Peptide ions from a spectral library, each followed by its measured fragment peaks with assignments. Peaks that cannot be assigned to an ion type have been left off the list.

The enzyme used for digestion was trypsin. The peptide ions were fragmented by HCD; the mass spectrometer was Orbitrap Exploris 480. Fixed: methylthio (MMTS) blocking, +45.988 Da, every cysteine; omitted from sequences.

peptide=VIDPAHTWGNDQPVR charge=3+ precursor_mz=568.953
110.071 : 43 [imm(H)]
158.092 : 7 [y1-17]
175.119 : 39 [y1]
185.164 : 100 [a2]
213.086 : 6 [internal DP]
213.160 : 19 [b2]
306.156 : 9 [internal PAH]
371.240 : 15 [y3]
421.183 : 8 [internal DPAH]
499.299 : 21 [y4]
596.287 : 17 [y10-18^2]
605.290 : 23 [y10^2]
680.327 : 17 [y12-18^2]
689.335 : 36 [y12^2]
737.845 : 8 [y13-18^2]
738.346 : 10 [y13-18^2+i]
746.849 : 26 [y13^2]
785.392 : 24 [y7]
920.465 : 9 [b8]
971.466 : 37 [y8]
1072.521 : 36 [y9]
1209.586 : 9 [y10]
Probability correct: 99%

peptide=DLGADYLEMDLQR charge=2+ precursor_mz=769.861
129.066 : 9 [internal GA]
136.075 : 51 [imm(Y)]
171.113 : 9 [internal LG]
175.118 : 32 [y1]
201.123 : 100 [a2]
229.118 : 43 [b2]
244.091 : 16 [internal GAD]
286.140 : 49 [b3]
357.176 : 12 [b4]
416.259 : 19 [y3]
472.200 : 7 [b5]
531.286 : 12 [y4]
662.329 : 32 [y5]
791.370 : 57 [y6]
904.455 : 53 [y7]
1067.520 : 36 [y8]
1182.542 : 40 [y9]
1253.587 : 11 [y10]
1310.612 : 26 [y11]
Probability correct: 99%

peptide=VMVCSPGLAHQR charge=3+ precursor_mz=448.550
110.071 : 14 [imm(H)]
155.082 : 9 [internal PG]
157.097 : 4 [internal SP-28]
175.118 : 22 [y1]
185.092 : 6 [internal SP]
203.121 : 100 [a2]
221.077 : 18 [internal VC-28]
231.116 : 35 [b2]
249.073 : 11 [internal VC]
268.166 : 4 [internal PGL]
303.178 : 9 [y2]
322.188 : 8 [internal LAH]
336.105 : 3 [internal VCS]
341.192 : 7 [y6^2]
389.720 : 75 [y7^2]
424.228 : 6 [y8-18^2]
433.232 : 20 [y8^2]
440.239 : 16 [y3]
507.734 : 7 [y9^2]
511.273 : 28 [y4]
557.263 : 3 [y10^2]
607.339 : 4 [y5-17]
624.359 : 7 [y5]
681.377 : 22 [y6]
778.432 : 56 [y7]
865.462 : 18 [y8]
1014.459 : 22 [y9]
Probability correct: 99%

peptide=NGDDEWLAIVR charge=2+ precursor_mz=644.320
144.076 : 26 [a2]
159.091 : 74 [imm(W)]
172.071 : 40 [b2]
175.118 : 52 [y1]
270.072 : 12 [b3-17]
274.188 : 27 [y2]
287.098 : 12 [b3]
385.100 : 11 [b4-17]
387.274 : 23 [y3]
402.127 : 12 [b4]
458.308 : 63 [y4]
571.391 : 100 [y5]
635.814 : 11 [precursor-17^2]
757.473 : 94 [y6]
868.506 : 10 [y7-18]
886.510 : 28 [y7]
1001.535 : 41 [y8]
1116.566 : 29 [y9]
1173.591 : 12 [y10]
1174.594 : 14 [y10+i]
Probability correct: 99%

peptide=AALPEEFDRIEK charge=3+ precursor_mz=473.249
115.086 : 38 [a2]
120.080 : 20 [imm(F)]
129.102 : 37 [y1-18]
130.086 : 17 [y1-17]
143.081 : 43 [b2]
147.112 : 33 [y1]
157.133 : 16 [internal AL-28]
183.149 : 5 [internal LP-28]
185.129 : 5 [internal AL]
199.107 : 30 [internal PE-28]
211.145 : 13 [internal LP]
227.102 : 27 [internal PE]
256.166 : 7 [b3]
258.145 : 8 [y2-18]
356.145 : 8 [internal PEE]
388.195 : 21 [y9^3]
524.264 : 6 [y8-18^2]
533.265 : 10 [y8^2]
545.340 : 9 [y4]
572.782 : 6 [y9-18^2]
581.790 : 100 [y9^2]
638.336 : 11 [y10^2]
807.434 : 16 [y6]
918.464 : 6 [y7-18]
936.476 : 34 [y7]
1047.509 : 6 [y8-18]
1065.523 : 33 [y8]
1162.590 : 5 [y9]
Probability correct: 99%